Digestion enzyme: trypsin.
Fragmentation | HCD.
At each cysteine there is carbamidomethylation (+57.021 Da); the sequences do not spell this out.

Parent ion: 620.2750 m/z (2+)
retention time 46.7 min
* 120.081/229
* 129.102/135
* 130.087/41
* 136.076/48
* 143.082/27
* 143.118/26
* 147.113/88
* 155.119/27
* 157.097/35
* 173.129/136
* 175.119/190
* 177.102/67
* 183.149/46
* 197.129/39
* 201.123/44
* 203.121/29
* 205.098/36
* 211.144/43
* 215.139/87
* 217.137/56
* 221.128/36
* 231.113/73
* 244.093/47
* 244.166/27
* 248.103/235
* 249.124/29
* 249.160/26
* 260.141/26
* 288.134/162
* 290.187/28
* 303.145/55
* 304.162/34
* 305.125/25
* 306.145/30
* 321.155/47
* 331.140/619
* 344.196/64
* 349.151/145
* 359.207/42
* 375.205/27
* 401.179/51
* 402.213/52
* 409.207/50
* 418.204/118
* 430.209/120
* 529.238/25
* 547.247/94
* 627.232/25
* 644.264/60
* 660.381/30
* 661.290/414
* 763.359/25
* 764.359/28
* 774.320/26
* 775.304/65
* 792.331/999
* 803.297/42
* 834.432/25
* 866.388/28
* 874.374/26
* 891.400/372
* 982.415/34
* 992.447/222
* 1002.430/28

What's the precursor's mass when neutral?
1238.535 Da, the result of (m/z minus 1.00728) times 2.

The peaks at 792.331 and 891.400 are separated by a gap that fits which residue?
They sit 99.069 apart, and that matches valine (V) (residue mass 99.068).

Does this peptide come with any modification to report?
Yes. Mods: carbamylation on the N-terminus.

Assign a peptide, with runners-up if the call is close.
  [Carbamyl]-GFTVMNENER	0.99

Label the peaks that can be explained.
120.08 → imm. F
173.13 → int TV-CO
175.12 → y1
201.12 → int TV
221.13 → int FT-CO
231.11 → int FT-H2O
244.09 → int NE
248.10 → b2
249.12 → int FT
304.16 → y2
321.16 → a3
331.14 → b3-H2O
349.15 → b3
401.18 → y3-NH3
418.20 → y3
430.21 → b4-H2O
529.24 → y4-H2O
547.25 → y4
644.26 → y5-NH3
661.29 → y5
774.32 → y6-H2O
775.30 → y6-NH3
792.33 → y6
874.37 → y7-NH3
891.40 → y7
992.45 → y8

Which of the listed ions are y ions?
y1, y2, y3, y4, y5, y6, y7 and y8.

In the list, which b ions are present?
b2 and b3.

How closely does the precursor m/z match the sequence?
That is an error of +0.4 ppm, since the calculated m/z is 620.2748.